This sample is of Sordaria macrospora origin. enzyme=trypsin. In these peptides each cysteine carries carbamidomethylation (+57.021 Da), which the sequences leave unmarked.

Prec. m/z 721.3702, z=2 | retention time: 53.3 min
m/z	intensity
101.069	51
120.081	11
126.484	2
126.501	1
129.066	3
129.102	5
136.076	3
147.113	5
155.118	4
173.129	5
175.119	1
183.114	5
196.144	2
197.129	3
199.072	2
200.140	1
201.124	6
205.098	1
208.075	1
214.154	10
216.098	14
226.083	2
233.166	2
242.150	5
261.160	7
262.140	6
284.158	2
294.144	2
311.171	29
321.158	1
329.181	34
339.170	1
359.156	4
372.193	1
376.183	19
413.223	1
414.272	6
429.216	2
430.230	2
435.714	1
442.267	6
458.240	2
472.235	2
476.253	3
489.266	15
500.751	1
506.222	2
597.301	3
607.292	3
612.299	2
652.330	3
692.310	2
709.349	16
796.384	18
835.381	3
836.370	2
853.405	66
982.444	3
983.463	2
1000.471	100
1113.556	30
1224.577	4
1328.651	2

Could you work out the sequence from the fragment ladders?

From precursor m/z 721.3702 and charge 2+, the neutral mass comes to 1440.726 Da.

y ladder, read from the C-terminal end, beginning with water plus a proton (19.018):
y1 147.113: +128.095 = K
y2 262.140: +115.027 = D
y3 376.183: +114.043 = N
y4 489.266: +113.083 = L/I
y5 652.330: +163.064 = Y
y6 709.349: +57.019 = G
y7 796.384: +87.035 = S
y8 853.405: +57.021 = G
y9 1000.471: +147.066 = F
y10 1113.556: +113.085 = L/I
y12 1328.651: +215.095 = a gap that may be N + T, or Q + S (this step gives no order)
Delta mass, final y ion to intact peptide (MH+): 113.08 = L/I

Starting from a proton (1.007), the b series reads from the N-terminus:
b2 201.124: +200.117 = a gap that may be L/I + S, or T + V (this step gives no order)
b3 329.181: +128.057 = Q
b4 442.267: +113.086 = L/I

From b 201.124, y 1328.651 and the neutral mass: 87.03 = S

So the match is LSQIFGSGYLNDK, and its mass works out to 1440.725 Da. Telling L from I takes more than these masses.

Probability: 0.99
Ion assignments: 120.08: imm(F); 129.10: y1-H2O; 136.08: imm(Y); 147.11: y1; 173.13: a2; 183.11: b2-H2O; 201.12: b2; 205.10: internal-FG; 214.15: internal-QI-CO; 216.10: internal-SQ; 233.17: internal-IF-CO; 242.15: internal-QI; 261.16: internal-IF; 262.14: y2; 311.17: b3-H2O; 329.18: b3; 359.16: y3-NH3; 376.18: y3; 414.27: a4; 442.27: b4; 472.24: y4-NH3; 476.25: internal-SQIF; 489.27: y4; 506.22: internal-YLND; 612.30: y11-H2O²⁺; 652.33: y5; 709.35: y6; 796.38: y7; 836.37: y8-NH3; 853.41: y8; 1000.47: y9; 1113.56: y10; 1224.58: y11-NH3; 1328.65: y12